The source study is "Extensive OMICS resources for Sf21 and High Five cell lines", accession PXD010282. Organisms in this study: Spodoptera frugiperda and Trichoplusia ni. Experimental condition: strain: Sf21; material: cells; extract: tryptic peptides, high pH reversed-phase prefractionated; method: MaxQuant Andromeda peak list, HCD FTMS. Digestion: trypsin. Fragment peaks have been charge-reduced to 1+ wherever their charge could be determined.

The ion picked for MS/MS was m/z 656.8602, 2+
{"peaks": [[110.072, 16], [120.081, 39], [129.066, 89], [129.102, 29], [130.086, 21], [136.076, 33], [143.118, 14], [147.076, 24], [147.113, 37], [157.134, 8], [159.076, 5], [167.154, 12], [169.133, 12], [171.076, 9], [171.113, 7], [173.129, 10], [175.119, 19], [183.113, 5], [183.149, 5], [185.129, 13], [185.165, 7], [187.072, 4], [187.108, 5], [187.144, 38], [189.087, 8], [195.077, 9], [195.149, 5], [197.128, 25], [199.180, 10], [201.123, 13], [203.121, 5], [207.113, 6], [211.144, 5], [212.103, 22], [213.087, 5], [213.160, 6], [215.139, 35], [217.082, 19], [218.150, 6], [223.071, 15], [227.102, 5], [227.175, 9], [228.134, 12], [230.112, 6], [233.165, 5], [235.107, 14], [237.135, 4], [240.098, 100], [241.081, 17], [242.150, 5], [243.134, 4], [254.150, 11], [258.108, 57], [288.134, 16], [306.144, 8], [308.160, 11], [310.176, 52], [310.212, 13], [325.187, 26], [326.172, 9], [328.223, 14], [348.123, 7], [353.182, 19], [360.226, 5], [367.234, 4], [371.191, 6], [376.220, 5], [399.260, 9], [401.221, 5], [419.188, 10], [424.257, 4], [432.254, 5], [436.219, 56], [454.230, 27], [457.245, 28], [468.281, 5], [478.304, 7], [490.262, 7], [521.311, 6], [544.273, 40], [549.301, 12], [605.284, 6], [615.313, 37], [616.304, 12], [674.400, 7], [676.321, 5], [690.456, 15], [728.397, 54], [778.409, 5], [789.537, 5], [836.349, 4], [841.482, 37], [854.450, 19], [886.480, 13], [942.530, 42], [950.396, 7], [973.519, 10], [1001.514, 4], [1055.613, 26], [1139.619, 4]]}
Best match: EQLTLLASFYK (0.99)
Mods: none | Calculated mass: 1311.7075 Da | Error: -1.2 ppm | Intensity explained: 58% | Cleavages seen: 9 of 10 | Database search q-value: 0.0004 | Measured neutral mass: 1311.706 Da
Assignments:
147.11 y1
310.18 y2
457.25 y3
544.27 y4
615.31 y5
308.16 y5^2
728.40 y6
841.48 y7
942.53 y8
1055.61 y9
258.11 b2
371.19 b3
129.10 y1-H2O
130.09 y1-NH3
240.10 b2-H2O
241.08 b2-NH3
353.18 b3-H2O
454.23 b4-H2O
230.11 a2
157.13 int. LA-CO
159.08 int. AS
185.13 int. LA
187.14 int. LT-CO
197.13 int. LT-H2O
199.18 int. LL-CO
207.11 int. SF-CO
215.14 int. LT
227.18 int. LL
235.11 int. SF
242.15 int. QL
288.13 int. ASF-H2O
306.14 int. ASF
310.21 int. LTL-H2O
328.22 int. LTL
399.26 int. TLLA
120.08 immonium F
136.08 immonium Y